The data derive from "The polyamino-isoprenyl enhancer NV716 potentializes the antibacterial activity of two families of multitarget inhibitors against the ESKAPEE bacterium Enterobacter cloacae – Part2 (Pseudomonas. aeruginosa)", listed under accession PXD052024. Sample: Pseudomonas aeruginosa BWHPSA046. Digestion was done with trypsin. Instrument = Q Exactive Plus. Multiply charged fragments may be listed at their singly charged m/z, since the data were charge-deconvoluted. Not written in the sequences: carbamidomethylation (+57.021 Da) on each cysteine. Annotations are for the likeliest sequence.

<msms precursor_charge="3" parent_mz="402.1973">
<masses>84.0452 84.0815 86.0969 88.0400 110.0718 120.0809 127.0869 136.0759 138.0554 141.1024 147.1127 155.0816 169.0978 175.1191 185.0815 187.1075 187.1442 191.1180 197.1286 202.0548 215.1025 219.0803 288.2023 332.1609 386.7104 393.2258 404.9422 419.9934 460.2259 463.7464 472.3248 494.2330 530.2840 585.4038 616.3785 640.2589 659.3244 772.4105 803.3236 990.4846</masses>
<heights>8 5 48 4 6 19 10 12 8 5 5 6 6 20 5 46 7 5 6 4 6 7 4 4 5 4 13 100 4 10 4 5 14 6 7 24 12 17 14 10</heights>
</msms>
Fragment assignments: Imm-E-H2O = 84.0452 | Imm-L/I = 86.0969 | a1 = 88.0400 | Imm-H = 110.0718 | Imm-F = 120.0809 | y1 = 175.1191 | a2 = 187.1075 | b2 = 215.1025 | internal AM(ox) = 219.0803 | y6²⁺ = 386.7104 | y3 = 393.2258 | y7²⁺ = 460.2259 | y4 = 530.2840 | y5 = 659.3244 | y6 = 772.4105 | y8 = 990.4846
Ranking:
* DVAM(ox)LEHFAR, very strong, 99%
Modified residues: oxidation on M4
Elemental formula: C52H81N15O16S
Calculated mass: 1203.5706 Da
Share of listed intensity explained: 46%
Bond coverage: 7 of 9
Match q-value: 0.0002
Source protein: Cyclic di-GMP phosphodiesterase PA2567 (PA2567, Q9I0R8)
Protein positions: 144-153
Taxon: Pseudomonas aeruginosa
Measured neutral mass: 1203.570 Da
Order not shown by the fragments: D1-V2, F8-A9